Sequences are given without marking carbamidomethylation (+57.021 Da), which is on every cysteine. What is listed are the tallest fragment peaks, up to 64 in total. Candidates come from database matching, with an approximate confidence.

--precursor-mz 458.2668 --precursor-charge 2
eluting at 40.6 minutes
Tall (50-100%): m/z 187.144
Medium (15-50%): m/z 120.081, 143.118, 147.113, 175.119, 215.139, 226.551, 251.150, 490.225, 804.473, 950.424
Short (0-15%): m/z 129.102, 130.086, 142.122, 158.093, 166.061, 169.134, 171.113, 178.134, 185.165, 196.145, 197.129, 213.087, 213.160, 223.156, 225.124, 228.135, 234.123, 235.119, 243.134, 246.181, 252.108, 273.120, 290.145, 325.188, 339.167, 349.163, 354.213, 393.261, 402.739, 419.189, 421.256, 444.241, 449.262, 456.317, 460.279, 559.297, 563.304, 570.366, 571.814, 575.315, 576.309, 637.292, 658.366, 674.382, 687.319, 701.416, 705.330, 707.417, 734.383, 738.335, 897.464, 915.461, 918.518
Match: QLVDLTAR
Confidence: high
Modified residues: none
Molecular formula: C39H70N12O13
Error: +0.6 ppm
Explained intensity: 6%
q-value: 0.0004
Neutral mass: 914.519 Da
Stretches of unproven order: Q1-L2, L5-A7
Fragment ions: 175.119 = y1, 460.279 = y4, 575.315 = y5, 674.382 = y6, 158.093 = y1-NH3, 225.124 = b2-NH3, 449.262 = precursor-H2O++
Probably mixed in: GLLHPDTFAEDR, 3+, precursor 457.56. Ions: 171.113 = b2, 290.145 = y2, 419.189 = y3, 421.256 = b4, 490.225 = y4, 637.292 = y5, 734.383 = b7, 950.424 = y8

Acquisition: The sample comes from Fomitopsis pinicola. The proteins had been digested by trypsin. The instrument was Orbitrap Exploris 480.